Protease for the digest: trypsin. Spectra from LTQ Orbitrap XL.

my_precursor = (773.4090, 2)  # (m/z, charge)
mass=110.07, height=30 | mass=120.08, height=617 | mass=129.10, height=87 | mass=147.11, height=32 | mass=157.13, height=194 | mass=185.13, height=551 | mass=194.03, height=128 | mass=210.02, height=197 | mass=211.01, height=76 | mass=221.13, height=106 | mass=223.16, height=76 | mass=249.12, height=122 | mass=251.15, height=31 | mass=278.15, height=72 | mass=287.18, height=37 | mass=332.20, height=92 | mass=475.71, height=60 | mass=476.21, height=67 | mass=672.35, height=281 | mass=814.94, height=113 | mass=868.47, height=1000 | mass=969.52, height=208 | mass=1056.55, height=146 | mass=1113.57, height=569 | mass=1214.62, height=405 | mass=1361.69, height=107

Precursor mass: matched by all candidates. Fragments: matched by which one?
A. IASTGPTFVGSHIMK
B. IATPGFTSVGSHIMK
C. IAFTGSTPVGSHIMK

(C)

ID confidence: secure, 99%
Annotation: 110.07 (imm(H)), 120.08 (imm(F)), 129.10 (y1-H2O), 147.11 (y1), 157.13 (a2), 185.13 (b2), 221.13 (int FT-CO), 223.16 (int HI-CO), 249.12 (int FT), 251.15 (int HI), 278.15 (y2), 332.20 (b3), 672.35 (y6), 868.47 (y8), 969.52 (y9), 1056.55 (y10), 1113.57 (y11), 1214.62 (y12), 1361.69 (y13)